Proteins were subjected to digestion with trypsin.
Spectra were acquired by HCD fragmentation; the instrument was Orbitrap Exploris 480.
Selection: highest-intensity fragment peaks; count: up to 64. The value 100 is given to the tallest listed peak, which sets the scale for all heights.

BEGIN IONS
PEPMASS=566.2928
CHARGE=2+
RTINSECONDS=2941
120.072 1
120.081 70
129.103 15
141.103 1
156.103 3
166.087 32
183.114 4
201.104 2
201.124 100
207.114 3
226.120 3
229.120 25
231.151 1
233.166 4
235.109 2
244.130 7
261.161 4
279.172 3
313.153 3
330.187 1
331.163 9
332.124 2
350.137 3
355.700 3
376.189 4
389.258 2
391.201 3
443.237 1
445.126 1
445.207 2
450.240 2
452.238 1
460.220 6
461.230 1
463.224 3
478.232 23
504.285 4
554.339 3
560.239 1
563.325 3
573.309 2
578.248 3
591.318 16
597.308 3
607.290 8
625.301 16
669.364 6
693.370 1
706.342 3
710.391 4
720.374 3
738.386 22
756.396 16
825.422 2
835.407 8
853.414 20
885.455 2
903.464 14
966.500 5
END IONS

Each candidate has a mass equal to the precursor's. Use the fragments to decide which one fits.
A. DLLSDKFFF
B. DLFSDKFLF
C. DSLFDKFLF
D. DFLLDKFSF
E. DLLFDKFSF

B fits best. The b and y ion matches total 7 for A, 14 for B, 9 for C, 4 for D and 5 for E.

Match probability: 0.99
Explained peaks:
201.124 a2
120.081 Imm-F
166.087 y1
229.120 b2
478.232 int FSDK
738.386 y6-H2O
853.414 b7
756.396 y6
903.464 y7
331.163 int SDK
835.407 b7-H2O
244.130 int DK
669.364 y5
966.500 b8
376.189 b3
261.161 y2-H2O
504.285 int DKFL
554.339 y4
279.172 y2
350.137 int FSD
207.114 int FS-CO
313.153 int SDK-H2O
463.224 b4
391.201 int DKF
706.342 b6
578.248 b5
885.455 y7-H2O
235.109 int FS
825.422 a7
389.258 int KFL
332.124 int FSD-H2O
445.207 b4-H2O
452.238 y7²⁺
560.239 b5-H2O
443.237 y7-H2O²⁺